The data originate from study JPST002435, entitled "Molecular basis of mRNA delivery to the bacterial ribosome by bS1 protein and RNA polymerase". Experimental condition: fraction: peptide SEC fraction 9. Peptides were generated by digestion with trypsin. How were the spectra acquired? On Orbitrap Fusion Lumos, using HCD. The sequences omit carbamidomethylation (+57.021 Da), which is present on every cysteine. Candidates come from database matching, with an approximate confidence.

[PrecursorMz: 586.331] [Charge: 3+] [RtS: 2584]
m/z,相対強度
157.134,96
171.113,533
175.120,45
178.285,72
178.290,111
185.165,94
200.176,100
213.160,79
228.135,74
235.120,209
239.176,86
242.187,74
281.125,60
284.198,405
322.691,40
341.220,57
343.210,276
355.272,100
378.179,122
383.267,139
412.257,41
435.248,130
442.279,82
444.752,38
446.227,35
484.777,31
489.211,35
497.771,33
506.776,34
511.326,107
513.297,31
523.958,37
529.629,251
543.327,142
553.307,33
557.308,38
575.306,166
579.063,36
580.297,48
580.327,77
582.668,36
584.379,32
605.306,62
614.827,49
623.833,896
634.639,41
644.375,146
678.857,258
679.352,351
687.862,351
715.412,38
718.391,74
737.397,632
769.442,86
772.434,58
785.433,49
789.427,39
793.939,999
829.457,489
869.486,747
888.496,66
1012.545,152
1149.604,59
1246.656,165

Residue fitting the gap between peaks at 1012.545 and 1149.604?
The interval measures 137.059 and matches histidine (H), residue mass 137.059.

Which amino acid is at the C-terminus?
Arginine [R].

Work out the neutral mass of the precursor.
Mass (neutral) 1755.971 Da, computed as (m/z − 1.00728) × 3.

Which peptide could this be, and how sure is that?
VALVQPHE(+14.02)PGATTVPAR
Match probability: 90%

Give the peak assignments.
  793.939 y(15)++
  623.833 y(12)++
  869.486 y(9)
  737.397 y(14)++
  171.113 b(2)
  829.457 y(16)++
  284.198 b(3)
  687.862 y(13)++
  679.352 y(13)-NH3++
  343.210 y(3)
  678.857 y(13)-H2O++
  529.629 y(15)+++
  235.120 internal PH
  575.306 y(11)++
  1246.656 y(12)
  1012.545 y(10)
  644.375 y(6)
  543.327 y(5)
  383.267 b(4)
  435.248 y(9)++
  378.179 internal PHE(+14.02)
  511.326 b(5)
  355.272 a(4)
  185.165 internal LV-CO
  442.279 y(4)
  213.160 internal LV
  580.327 parent-H2O+++
  228.135 internal VQ
  888.496 b(8)
  281.125 internal HE(+14.02)
  1149.604 y(11)
  772.434 y(8)
  341.220 internal LVQ
  614.827 y(12)-H2O++
  175.120 y(1)
  412.257 internal ALVQ
  322.691 y(6)++
  444.752 b(8)++
  715.412 y(7)
  557.308 b(11)++
  506.776 y(10)++
  553.307 y(16)+++
  497.771 y(10)-H2O++